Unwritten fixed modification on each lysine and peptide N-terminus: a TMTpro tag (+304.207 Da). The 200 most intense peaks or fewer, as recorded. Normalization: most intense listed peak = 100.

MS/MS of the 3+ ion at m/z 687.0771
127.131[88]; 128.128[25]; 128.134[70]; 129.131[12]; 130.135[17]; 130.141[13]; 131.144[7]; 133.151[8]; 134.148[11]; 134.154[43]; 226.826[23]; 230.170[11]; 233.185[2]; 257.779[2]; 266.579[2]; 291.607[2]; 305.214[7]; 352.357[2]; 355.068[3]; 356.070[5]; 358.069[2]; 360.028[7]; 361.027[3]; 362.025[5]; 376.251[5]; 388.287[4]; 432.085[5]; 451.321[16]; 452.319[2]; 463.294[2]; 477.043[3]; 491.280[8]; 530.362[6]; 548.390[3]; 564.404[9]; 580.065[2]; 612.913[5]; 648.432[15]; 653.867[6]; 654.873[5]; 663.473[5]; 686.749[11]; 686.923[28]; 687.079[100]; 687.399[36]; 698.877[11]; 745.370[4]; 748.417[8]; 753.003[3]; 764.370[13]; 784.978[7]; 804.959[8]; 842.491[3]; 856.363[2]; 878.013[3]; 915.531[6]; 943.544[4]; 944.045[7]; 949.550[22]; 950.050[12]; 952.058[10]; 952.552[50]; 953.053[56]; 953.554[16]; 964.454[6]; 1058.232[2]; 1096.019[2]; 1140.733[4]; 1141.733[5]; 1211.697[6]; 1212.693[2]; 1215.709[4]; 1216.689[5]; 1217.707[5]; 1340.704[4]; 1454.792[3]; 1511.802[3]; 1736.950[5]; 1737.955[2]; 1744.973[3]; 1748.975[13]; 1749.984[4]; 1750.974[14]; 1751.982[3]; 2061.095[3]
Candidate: ADSADAEKVIK [0.99]
Modified residues: only the fixed ones
Chemical formula: C72[13C]21H158N16[15N]6O28
Precursor error: -2.3 ppm
Bonds covered: 8 of 10
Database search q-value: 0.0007
Precursor neutral mass: 2058.209 Da
Order not fixed by the main ion series: S3-D5
Peak identities: 127.131 (tag reporter), 128.128 (tag reporter), 128.134 (tag reporter), 129.131 (tag reporter), 130.135 (tag reporter), 130.141 (tag reporter), 131.144 (tag reporter), 133.151 (tag reporter), 134.148 (tag reporter), 134.154 (tag reporter), 305.214 (whole tag), 376.251 (b1), 451.321 (y1), 491.280 (b2), 548.390 (y4²⁺), 564.404 (y2), 612.913 (y5²⁺), 648.432 (y6²⁺), 663.473 (y3), 687.079 (precursor³⁺), 698.877 (b8²⁺), 748.417 (b9²⁺), 764.370 (b5), 784.978 (y9²⁺), 804.959 (b10²⁺), 842.491 (y10²⁺), 964.454 (b7)

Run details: Digestion enzyme: trypsin. Data were collected on Orbitrap Fusion Lumos.